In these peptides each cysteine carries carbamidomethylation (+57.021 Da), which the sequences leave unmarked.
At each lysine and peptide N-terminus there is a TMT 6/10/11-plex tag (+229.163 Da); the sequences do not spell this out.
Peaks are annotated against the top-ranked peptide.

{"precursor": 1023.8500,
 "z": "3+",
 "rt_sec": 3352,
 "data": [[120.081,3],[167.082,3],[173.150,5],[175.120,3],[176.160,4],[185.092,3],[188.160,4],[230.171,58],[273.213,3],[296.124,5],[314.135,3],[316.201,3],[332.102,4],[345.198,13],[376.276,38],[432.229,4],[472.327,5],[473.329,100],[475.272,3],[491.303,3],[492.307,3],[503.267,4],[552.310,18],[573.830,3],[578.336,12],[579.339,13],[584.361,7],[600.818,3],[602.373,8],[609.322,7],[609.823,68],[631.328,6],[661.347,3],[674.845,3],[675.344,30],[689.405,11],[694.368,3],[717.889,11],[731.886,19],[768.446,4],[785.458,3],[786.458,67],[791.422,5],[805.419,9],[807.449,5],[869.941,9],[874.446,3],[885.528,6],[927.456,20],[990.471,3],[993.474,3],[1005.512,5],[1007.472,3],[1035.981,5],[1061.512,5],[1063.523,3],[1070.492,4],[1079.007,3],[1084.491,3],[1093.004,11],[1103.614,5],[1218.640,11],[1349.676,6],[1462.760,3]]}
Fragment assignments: F immonium (120.081) | internal PS-H2O (167.082) | internal PS (185.092) | cleaved tag (230.171) | internal PSE-H2O (296.124) | internal PSE (314.135) | internal CGN (332.102) | b1 (345.198) | y1 (376.276) | b2 (432.229) | y2 (473.329) | a3 (475.272) | b3 (503.267) | b6^2 (552.310) | y3-H2O (584.361) | b7-H2O^2 (600.818) | y3 (602.373) | b7^2 (609.823) | b4 (631.328) | b8^2 (675.344) | y4 (689.405) | b9^2 (731.886) | y5-H2O (768.446) | y5 (786.458) | b10^2 (805.419) | b11^2 (869.941) | y6 (885.528) | b12^2 (927.456) | b13^2 (1007.472) | b14^2 (1035.981) | b15-NH3^2 (1084.491) | b15^2 (1093.004) | b6 (1103.614) | b7 (1218.640) | b8 (1349.676) | b9 (1462.760)
Top hit: DSAQKDDMIFEDCGNVPSEPK (confident, 99%)
Modified residues: only the fixed ones; Monoisotopic mass: 3068.5039 Da; Intensity explained: 82%; Bonds covered: 19 of 20; From protein: Sodium/potassium-transporting ATPase subunit beta-1 (Atp1b1, P14094); Species: Mus musculus; Neutral mass: 3068.528 Da; Stretches of unproven order: K5-D6

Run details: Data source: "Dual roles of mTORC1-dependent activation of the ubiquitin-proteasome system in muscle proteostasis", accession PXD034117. In terms of species, the sample is from Mus musculus. Conditions of this sample: material: skeletal muscle. Enzyme: trypsin. Tandem mass spectra were obtained on Q Exactive HF.